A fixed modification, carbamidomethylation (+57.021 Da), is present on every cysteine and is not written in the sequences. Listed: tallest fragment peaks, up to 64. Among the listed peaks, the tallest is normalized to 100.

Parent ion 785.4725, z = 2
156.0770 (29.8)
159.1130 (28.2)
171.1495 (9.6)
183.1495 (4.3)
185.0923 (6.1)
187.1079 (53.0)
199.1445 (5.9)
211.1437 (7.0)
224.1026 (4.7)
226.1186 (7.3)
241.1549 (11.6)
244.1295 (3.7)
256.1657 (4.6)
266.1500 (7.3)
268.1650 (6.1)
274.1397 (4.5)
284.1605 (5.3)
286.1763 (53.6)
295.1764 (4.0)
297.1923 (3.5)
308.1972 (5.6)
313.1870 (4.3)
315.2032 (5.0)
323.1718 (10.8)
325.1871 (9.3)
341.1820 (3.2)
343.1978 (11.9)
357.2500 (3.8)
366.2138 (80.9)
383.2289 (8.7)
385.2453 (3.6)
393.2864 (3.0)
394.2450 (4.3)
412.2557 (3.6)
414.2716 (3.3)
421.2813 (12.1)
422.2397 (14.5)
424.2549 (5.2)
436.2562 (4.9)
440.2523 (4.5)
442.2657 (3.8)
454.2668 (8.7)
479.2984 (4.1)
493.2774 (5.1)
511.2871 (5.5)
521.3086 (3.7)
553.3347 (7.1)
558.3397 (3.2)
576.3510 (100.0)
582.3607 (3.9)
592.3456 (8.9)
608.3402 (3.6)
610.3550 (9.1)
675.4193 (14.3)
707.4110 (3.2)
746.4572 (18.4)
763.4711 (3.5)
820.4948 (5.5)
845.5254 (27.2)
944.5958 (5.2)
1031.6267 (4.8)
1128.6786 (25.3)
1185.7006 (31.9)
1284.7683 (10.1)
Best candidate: SVVVGPSVVAVPLPLH (prob. 99%)
PTMs: none
Formula: C74H124N18O19
Theoretical neutral mass: 1568.9290 Da
Mass error: +0.9 ppm
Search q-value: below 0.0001
From protein: Alpha-2-HS-glycoprotein (AHSG, P12763)
Protein positions: 290-305
Organism: Bos taurus
Peak annotations:
- 576.3510: y5
- 366.2138: y3
- 286.1763: b3
- 187.1079: b2
- 1185.7006: y12
- 156.0770: y1
- 159.1130: a2
- 845.5254: y8
- 1128.6786: y11
- 746.4572: y7
- 675.4193: y6
- 421.2813: int PLPL
- 1284.7683: y13
- 171.1495: int VV-CO
- 454.2668: int PSVVA
- 383.2289: int PSVV
- 266.1500: int PSV-H2O
- 553.3347: int PSVVAV
- 211.1437: int PL
- 185.0923: int PS
- 268.1650: b3-H2O
- 199.1445: int VV
- 308.1972: int PLP
- 284.1605: int PSV
- 944.5958: y9
- 424.2549: b5-H2O
- 1031.6267: y10
- 256.1657: int VVG
- 183.1495: int PL-CO
- 479.2984: y4
- 442.2657: b5
- 357.2500: a4
- 521.3086: b6-H2O
- 608.3402: b7-H2O
- 385.2453: b4
- 414.2716: a5
- 341.1820: int VGPS
- 707.4110: b8-H2O

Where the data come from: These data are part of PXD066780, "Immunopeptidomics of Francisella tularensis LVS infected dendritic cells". MHC-II (I-Ab) complexes were immunoprecipitated with Y-3P antibody, acid-eluted and cleaned by SCX and C18 solid-phase extraction. Bacterial pellets were lysed in SDC and digested with Lys-C/trypsin. Nano-LC C18 reversed phase with positive-mode HCD DDA on a Q Exactive. Sample preparation did not include digestion with a protease. Data acquired on Q Exactive.